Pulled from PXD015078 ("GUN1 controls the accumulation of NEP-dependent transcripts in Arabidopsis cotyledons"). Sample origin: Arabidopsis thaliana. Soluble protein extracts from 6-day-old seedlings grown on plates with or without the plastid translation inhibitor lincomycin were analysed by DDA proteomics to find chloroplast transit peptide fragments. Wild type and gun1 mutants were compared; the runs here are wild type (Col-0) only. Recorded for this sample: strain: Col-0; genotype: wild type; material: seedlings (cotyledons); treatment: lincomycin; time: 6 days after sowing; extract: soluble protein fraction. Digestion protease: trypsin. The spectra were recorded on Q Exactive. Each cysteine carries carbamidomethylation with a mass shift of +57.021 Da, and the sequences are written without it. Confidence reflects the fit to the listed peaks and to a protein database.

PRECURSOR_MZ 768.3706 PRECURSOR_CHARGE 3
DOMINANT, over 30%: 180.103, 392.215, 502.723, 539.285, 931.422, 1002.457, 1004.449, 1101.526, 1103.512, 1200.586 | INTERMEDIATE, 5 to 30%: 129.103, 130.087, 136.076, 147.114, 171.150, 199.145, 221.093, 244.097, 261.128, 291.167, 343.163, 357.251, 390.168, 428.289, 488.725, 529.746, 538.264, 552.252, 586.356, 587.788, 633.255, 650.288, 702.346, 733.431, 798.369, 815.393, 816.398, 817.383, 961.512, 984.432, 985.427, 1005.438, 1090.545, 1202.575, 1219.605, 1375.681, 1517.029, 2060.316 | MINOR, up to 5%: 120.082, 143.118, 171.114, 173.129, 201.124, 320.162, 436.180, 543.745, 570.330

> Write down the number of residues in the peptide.
20 residues.

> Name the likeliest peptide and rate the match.
LM[Oxidation]ENEKNEVVVADNYFTGSK (confident, 99%)

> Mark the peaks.
147.114,y1
291.167,y3
392.215,y4
539.285,y5
702.346,y6
816.398,y7
931.422,y8
1002.457,y9
1101.526,y10
1200.586,y11
261.128,b2
390.168,b3
633.255,b5
1004.449,b8
502.723,b8++
1103.512,b9
552.252,b9++
1202.575,b10
129.103,y1-H2O
130.087,y1-NH3
343.163,y6-NH3++
798.369,y7-H2O
984.432,y9-H2O
985.427,y9-NH3
543.745,b9-NH3++
143.118,internal VA-CO
171.114,internal VA
171.150,internal VV-CO
199.145,internal VV
120.082,F immonium
136.076,Y immonium

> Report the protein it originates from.
UDP-glucuronic acid decarboxylase 3 (UXS3, Q9FIE8), residues 49 to 68.

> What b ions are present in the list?
b2, b3, b5, b8, b9 and b10.

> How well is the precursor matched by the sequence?
Calculated m/z 768.3669 implies an error of +4.9 ppm.

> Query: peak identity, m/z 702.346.
mz=702.346; ion=y6; description=the last 6 residues (YFTGSK), charge 1+